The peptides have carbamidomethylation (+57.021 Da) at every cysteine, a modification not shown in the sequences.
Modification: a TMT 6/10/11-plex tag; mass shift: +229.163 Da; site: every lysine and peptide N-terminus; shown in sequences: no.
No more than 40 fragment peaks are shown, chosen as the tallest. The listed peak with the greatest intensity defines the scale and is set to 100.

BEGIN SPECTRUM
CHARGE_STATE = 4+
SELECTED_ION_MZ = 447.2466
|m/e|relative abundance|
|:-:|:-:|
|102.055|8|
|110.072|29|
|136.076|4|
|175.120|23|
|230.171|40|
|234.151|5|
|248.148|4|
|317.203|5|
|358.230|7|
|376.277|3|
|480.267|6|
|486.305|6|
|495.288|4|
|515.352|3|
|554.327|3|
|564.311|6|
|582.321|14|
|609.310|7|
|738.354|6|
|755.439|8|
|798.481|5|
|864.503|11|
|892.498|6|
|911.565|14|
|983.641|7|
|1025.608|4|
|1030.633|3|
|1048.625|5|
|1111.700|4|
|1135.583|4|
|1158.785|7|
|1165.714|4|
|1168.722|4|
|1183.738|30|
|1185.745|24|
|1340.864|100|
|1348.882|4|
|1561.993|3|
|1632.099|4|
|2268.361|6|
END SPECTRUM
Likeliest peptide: SYEEHLEKHR [99%]
Modified residues: only the fixed ones
Chemical formula: C73[13C]8H126N20[15N]2O23
Calculated mass: 1784.9575 Da
Error: -0.1 ppm
Intensity explained: 35%
Bonds covered: 7 of 9
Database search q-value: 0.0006
From protein: Small ribosomal subunit protein uS15m (MRPS15, P82914)
Residues: 138-147
Species: Homo sapiens
Order taken from the database: E7-H9
Ion assignments: y1 +R 175.120 | y4 +EKH 798.481 | y5 +L 911.565 | y6 +H 1048.625 | b1 +S 317.203 | b2 +Y 480.267 | b3 +E 609.310 | b4 +E 738.354 | imm(E) 102.055 | imm(H) 110.072 | imm(Y) 136.076 | tag ion 230.171

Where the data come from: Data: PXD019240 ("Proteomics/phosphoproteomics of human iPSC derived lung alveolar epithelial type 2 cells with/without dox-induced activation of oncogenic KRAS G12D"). Sample organism: Homo sapiens. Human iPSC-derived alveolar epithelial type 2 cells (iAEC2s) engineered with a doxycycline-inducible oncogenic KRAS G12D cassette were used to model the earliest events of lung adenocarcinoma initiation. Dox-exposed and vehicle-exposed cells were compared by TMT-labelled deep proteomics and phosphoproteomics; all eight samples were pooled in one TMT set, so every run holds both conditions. Recorded for this sample: strain: iPSC line with NKX2-1 GFP and SFTPC tdTomato reporters; material: iPSC-derived alveolar epithelial type 2 cells; genotype: doxycycline-inducible KRAS G12D in AAVS1; extract: whole proteome; tmt mix: doxycycline vs vehicle. Protease used: trypsin. Source instrument: Q Exactive HF-X. Charge deconvolution was applied to those fragments whose charge was readable.